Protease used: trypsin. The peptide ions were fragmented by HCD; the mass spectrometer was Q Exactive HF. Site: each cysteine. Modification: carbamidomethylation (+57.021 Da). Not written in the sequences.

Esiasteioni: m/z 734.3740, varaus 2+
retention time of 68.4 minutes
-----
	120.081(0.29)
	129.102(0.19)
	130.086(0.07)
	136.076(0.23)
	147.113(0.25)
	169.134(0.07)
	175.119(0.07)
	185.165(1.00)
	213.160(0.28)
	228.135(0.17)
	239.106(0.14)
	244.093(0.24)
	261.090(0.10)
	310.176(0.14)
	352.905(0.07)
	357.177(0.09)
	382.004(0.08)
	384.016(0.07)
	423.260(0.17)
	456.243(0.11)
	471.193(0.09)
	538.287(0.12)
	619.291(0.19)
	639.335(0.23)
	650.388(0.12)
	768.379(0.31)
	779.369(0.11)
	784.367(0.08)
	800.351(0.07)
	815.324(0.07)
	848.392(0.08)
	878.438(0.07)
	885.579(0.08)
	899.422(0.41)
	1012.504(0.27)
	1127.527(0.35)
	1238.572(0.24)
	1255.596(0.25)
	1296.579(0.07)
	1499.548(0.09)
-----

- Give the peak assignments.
  129.102 = y1-18, 130.086 = y1-17, 136.076 = imm. Y, 147.113 = y1, 185.165 = a2, 213.160 = b2, 228.135 = internal VQ, 244.093 = internal QD, 261.090 = internal ME, 310.176 = y2, 357.177 = internal QDL, 423.260 = y3, 456.243 = b4, 538.287 = y4, 619.291 = y10-18(2+), 639.335 = y5, 768.379 = y6, 899.422 = y7, 1012.504 = y8, 1127.527 = y9, 1238.572 = y10-17, 1255.596 = y10

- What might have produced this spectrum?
  IVQDLMETDLYK (very strong)

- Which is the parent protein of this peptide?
  Mitogen-activated protein kinase 1 (MAPK1, P28482), residues 103 to 114; number of other genes with the same peptide: 1.

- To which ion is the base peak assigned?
  m/z 185.165 is due to a2, that is, the first 2 residues (IV), charge 1+, minus CO.

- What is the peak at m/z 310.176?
  Peak m/z 310.176 -> y2: the last 2 residues (YK), charge 1+.